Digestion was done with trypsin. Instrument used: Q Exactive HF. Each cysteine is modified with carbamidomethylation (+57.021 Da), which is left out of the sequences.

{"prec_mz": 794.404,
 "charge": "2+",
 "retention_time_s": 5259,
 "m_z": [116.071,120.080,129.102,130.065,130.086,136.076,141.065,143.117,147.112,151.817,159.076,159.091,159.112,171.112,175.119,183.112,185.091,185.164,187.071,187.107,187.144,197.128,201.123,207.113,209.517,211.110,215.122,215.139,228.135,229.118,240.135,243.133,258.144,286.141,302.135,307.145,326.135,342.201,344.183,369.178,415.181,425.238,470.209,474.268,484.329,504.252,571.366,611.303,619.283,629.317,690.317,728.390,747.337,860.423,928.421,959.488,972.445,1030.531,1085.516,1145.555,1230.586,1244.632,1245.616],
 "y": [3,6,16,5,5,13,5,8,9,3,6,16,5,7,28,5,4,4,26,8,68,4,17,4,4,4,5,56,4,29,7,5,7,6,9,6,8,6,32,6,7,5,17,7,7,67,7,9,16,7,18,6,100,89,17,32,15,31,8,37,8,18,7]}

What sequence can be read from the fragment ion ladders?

The neutral mass is 1586.793 Da for the 2+ precursor at m/z 794.404.

Beginning at water plus a proton (19.018), read the y ions from the C-terminus:
y1 175.119: +156.101 = R
y(n) 504.252: +329.133 = residues left unassigned
y(n) 619.283: +115.031 = D
y(n) 690.317: +71.034 = A
y(n) 747.337: +57.020 = G
y(n) 860.423: +113.086 = L/I
y(n) 959.488: +99.065 = V
y(n) 1030.531: +71.043 = A
y(n) 1145.555: +115.024 = D
y(n) 1244.632: +99.077 = V
Step from the last y ion to MH+: 343.17 = residues left unassigned

b fragments, read from the N-terminus, starting with one proton (1.007):
b2 215.139: +214.132 = a mass that would fit L/I + T
b3 344.183: +129.044 = E
b(n) 629.317: +285.134 = a mass that would fit E + R, or V + W
b(n) 728.390: +99.073 = V

The steps fix [214.132 Da]EVDAVLGAD[329.133 Da]R, where a mass stands for residues that they leave open. Mass does not tell L from I, so L stands for either.

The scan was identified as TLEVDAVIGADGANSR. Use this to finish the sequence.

214.132 = TL (calculated 214.132)
329.133 = GANS (calculated 329.134)
Its calculated mass is 1586.790 Da, and the precursor gives 1586.793.

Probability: 99%
Fragment matches: 143.117 (internal-AV-CO), 159.076 (internal-DA-CO), 171.112 (internal-AV), 175.119 (y(1)), 187.071 (internal-DA), 187.144 (a(2)), 197.128 (b(2)-H2O), 201.123 (internal-EV-CO), 211.110 (internal-EV-H2O), 215.139 (b(2)), 229.118 (internal-EV), 243.133 (internal-LE), 286.141 (internal-VDA), 342.201 (internal-LEV), 344.183 (b(3)), 415.181 (internal-EVDA), 425.238 (b(4)-H2O), 504.252 (y(5)), 611.303 (b(6)-H2O), 619.283 (y(6)), 629.317 (b(6)), 690.317 (y(7)), 728.390 (b(7)), 747.337 (y(8)), 860.423 (y(9)), 959.488 (y(10)), 1030.531 (y(11)), 1145.555 (y(12)), 1244.632 (y(13))